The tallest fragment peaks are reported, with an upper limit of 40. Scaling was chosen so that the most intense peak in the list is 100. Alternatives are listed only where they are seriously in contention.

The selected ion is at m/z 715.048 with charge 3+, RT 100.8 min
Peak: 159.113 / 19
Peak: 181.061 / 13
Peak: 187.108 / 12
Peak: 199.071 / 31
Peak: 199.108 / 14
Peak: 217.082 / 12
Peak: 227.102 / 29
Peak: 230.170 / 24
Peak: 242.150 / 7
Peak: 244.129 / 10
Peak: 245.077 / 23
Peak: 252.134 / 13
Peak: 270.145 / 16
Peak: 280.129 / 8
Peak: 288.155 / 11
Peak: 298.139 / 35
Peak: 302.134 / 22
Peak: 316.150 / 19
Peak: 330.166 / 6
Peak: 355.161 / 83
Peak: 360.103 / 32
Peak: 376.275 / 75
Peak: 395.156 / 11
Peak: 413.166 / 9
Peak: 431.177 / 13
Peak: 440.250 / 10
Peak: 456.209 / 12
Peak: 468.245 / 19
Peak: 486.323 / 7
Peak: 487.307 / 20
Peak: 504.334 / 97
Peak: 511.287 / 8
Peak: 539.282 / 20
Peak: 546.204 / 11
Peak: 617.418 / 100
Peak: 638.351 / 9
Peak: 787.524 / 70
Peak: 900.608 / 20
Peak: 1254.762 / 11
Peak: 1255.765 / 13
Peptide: [+42.0106]-SSVDEDLTPEQIAVLQK[+229.1629]
Match confidence: near certain
Modifications: acetylation on the N-terminus and a TMT 6/10/11-plex tag on K17
Molecular formula: C90[13C]4H156N21[15N]O34
Calculated monoisotopic mass: 2142.1259 Da
Bond coverage: 9 of 16
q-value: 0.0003
Protein match: Troponin C, isoform 3 (TpnC73F, P47949)
Species: Drosophila melanogaster
Neutral mass: 2142.122 Da
Order not fixed by the main ion series: S1-S2, E5-T8, P9-Q11, A13-V14
Identified fragments: 376.28 -> y1, 504.33 -> y2, 617.42 -> y3, 787.52 -> y5, 900.61 -> y6, 1254.76 -> y9, 217.08 -> b2, 316.15 -> b3, 431.18 -> b4, 486.32 -> y2-H2O, 487.31 -> y2-NH3, 199.07 -> b2-H2O, 298.14 -> b3-H2O, 413.17 -> b4-H2O, 288.16 -> a3, 159.11 -> internal SV-CO, 187.11 -> internal SV, 199.11 -> internal TP, 227.10 -> internal PE, 242.15 -> internal QI, 245.08 -> internal DE, 302.13 -> internal SVD, 330.17 -> internal DLT, 355.16 -> internal PEQ, 360.10 -> internal DED, 456.21 -> internal TPEQ, 468.25 -> internal PEQI, 539.28 -> internal PEQIA, 638.35 -> internal PEQIAV, 230.17 -> intact tag, 1255.77 -> y9 13C

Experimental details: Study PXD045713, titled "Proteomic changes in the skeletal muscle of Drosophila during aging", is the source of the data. The material is from Drosophila melanogaster. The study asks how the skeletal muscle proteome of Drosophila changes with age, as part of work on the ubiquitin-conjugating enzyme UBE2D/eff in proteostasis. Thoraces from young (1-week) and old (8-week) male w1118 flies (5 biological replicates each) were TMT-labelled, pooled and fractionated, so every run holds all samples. Recorded for this sample: run type: fraction series; strain: w1118; material: thorax (skeletal muscle), male; mixed conditions: age 1 week and 8 weeks; fraction: 1. Enzymatic digestion was performed using trypsin. Fragmentation: HCD; instrument: Orbitrap Fusion.